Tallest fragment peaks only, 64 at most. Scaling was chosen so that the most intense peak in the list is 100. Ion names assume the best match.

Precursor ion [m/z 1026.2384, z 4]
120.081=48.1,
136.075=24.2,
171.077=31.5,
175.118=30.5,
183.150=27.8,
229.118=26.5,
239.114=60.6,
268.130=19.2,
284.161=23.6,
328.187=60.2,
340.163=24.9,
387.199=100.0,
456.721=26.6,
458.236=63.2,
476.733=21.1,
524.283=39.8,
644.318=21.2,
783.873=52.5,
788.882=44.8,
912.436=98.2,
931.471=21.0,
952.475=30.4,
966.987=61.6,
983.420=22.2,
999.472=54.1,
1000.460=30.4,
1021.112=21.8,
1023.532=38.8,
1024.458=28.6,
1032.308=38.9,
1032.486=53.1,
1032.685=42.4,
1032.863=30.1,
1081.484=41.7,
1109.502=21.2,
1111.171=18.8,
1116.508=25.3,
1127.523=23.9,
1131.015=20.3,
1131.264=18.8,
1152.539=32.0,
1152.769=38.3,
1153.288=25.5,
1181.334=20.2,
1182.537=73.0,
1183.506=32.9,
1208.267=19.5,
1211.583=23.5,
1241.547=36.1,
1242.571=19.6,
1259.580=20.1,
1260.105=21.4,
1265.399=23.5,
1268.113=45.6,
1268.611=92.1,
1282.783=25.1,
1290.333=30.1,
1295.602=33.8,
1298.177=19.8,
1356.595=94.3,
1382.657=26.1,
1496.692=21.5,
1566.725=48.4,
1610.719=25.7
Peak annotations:
- immonium F, 120.08
- y1, 175.12
- internal-IN(deam), 229.12
- b2, 239.11
- b3, 340.16
- y3, 387.20
- y8 2+, 456.72
- y4, 458.24
- b5, 524.28
- y5, 644.32
- y14 2+, 783.87
- y8, 912.44
- b17 2+, 931.47
- b18 2+, 966.99
- y9, 999.47
- b19 2+, 1023.53
- y10, 1127.52
- b24 2+, 1268.11
- b24 2+ M+1, 1268.61
- y12, 1356.60
- y14, 1566.73
Assignment: THTIAINNANTFQHQLGALGC(cam)SANPIN(deam)NQSPGNWAPDR picked at isotope +1
Estimated probability: 0.55
Alternative assignments: THTIAINNANTFQHQLGALGC(cam)SAN(deam)PINN(deam)QSPGNWAPDR 0.15; THTIAINNANTFQHQLGALGC(cam)SAN(deam)PIN(deam)NQSPGNWAPDR 0.15; anything else 0.15
Precursor neutral mass: 4100.924 Da (M+1 peak)

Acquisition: The enzyme used for digestion was trypsin. What were the spectra measured on? LTQ Orbitrap Velos.